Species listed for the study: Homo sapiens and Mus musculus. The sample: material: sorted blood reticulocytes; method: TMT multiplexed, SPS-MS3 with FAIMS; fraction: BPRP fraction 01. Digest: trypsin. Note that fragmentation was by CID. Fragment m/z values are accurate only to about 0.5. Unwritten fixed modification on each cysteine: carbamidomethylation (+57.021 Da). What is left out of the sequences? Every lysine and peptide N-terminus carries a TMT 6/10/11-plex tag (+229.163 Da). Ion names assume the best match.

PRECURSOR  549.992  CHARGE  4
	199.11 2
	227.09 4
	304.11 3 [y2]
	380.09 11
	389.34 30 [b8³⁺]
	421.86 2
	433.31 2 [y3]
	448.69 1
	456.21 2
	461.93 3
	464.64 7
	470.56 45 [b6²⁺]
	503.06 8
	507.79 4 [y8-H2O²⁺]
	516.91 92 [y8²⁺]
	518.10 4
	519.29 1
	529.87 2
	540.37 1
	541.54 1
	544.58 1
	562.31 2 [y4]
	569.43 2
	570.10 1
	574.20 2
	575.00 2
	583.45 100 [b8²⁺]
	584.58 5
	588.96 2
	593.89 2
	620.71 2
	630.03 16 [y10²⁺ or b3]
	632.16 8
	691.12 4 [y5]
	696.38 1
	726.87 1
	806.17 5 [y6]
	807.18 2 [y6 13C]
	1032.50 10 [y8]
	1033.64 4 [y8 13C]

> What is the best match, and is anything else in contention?
* DREDGHPEPEDEEEER (0.99)